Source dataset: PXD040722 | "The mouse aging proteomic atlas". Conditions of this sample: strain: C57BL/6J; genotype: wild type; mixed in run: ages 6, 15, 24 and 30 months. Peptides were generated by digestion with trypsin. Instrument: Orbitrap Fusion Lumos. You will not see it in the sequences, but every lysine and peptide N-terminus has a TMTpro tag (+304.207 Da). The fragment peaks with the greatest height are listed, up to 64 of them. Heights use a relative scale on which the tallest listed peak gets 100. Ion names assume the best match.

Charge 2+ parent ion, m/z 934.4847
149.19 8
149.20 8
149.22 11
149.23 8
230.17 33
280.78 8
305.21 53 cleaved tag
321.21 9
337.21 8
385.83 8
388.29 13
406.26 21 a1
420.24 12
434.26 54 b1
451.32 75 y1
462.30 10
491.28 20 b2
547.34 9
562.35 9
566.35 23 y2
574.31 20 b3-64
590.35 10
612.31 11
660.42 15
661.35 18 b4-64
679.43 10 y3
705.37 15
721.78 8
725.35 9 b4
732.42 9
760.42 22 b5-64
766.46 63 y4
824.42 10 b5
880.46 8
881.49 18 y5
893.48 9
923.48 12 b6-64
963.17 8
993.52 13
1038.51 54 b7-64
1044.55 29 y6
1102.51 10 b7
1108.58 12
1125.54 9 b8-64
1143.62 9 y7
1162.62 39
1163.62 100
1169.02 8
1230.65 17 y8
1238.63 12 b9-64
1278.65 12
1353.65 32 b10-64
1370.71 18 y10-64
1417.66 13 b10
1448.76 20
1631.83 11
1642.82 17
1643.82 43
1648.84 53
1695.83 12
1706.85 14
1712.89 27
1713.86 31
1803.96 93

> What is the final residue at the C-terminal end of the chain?
Lysine, written K.

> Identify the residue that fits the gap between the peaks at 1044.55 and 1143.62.
It works out to 99.07, which fits valine (V) (residue mass 99.07).

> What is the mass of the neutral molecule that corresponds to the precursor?
Computed: 1866.955 Da. Method: (m/z − 1.00728) × 2.

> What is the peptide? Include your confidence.
1. EGM[+15.9949]SVYDSLDK (confidence 99%)

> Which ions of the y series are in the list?
y1, y2, y3, y4, y5, y6, y7 and y8.